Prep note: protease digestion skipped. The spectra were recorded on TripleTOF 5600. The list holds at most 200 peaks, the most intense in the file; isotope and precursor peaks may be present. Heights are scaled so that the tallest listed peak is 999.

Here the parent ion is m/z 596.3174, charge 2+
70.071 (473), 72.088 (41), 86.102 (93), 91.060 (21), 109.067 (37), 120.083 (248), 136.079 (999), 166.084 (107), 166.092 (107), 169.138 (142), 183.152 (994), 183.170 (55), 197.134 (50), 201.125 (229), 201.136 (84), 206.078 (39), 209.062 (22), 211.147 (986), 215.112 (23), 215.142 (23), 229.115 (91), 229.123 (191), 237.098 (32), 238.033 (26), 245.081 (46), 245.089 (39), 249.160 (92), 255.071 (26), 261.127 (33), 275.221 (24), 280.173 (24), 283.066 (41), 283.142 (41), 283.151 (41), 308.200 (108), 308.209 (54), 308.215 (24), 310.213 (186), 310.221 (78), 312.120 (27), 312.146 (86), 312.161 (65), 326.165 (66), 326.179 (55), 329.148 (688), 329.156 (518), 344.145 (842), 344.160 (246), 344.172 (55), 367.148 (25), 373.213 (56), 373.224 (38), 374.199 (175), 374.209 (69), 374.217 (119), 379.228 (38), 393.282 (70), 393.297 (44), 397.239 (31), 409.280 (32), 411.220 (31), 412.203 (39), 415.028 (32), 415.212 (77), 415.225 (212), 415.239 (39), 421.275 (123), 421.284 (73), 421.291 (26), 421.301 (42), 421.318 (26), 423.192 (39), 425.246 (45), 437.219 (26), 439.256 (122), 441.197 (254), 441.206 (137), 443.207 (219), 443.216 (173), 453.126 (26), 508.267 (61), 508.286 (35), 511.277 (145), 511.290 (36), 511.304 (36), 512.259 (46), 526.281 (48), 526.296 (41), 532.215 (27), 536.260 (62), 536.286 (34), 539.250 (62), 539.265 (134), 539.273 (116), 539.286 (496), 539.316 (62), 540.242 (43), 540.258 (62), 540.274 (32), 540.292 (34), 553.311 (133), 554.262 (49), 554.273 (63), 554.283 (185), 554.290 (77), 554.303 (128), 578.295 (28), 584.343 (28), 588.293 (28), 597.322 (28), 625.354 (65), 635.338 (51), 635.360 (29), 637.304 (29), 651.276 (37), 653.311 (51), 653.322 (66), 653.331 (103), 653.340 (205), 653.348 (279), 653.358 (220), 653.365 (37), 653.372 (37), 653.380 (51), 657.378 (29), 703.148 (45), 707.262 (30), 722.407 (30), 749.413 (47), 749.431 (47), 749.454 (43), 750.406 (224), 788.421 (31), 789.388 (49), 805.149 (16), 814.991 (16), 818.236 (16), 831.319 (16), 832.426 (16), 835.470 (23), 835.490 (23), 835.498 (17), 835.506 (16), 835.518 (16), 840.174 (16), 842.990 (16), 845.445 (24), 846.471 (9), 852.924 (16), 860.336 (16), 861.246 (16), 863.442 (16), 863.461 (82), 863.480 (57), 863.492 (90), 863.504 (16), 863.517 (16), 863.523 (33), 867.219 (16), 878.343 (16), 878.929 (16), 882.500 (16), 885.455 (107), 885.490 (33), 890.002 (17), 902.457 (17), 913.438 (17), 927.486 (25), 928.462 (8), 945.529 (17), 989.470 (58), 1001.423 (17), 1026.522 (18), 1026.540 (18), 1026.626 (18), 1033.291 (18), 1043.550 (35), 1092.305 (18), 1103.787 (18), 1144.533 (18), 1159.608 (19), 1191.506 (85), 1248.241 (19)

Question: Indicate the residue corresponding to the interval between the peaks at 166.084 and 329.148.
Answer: gap=163.064; residue=tyrosine (Y); residue mass=163.063

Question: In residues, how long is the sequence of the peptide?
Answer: A total of 10 residues.

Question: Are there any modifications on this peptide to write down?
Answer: None to report.

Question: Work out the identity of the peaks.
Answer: {"120.083": "immonium F", "166.084": "y1", "201.125": "a2", "229.115": "b2", "310.213": "internal VPI", "329.148": "y2", "344.145": "b3", "374.209": "internal PIY", "421.284": "internal PIPI", "441.197": "internal EDVP", "443.216": "b4", "539.286": "y4", "584.343": "internal PIPIY", "625.354": "a6", "635.338": "b6-H2O", "653.348": "b6", "722.407": "a7", "749.431": "y6", "750.406": "b7", "835.490": "a8", "863.492": "b8", "1026.540": "b9"}

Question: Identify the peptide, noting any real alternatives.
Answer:
1. VEDVPIPIYF	99%

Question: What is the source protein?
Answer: Large ribosomal subunit protein bL28m (MRPL28, Q13084), residues 62 to 71.

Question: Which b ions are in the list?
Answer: b2, b3, b4, b6, b7, b8 and b9.

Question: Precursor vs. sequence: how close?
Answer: The error is -1.7 ppm relative to the theoretical m/z of 596.3184.

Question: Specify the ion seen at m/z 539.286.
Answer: That's y4 at m/z 539.286, in other words the last 4 residues (PIYF), charge 1+.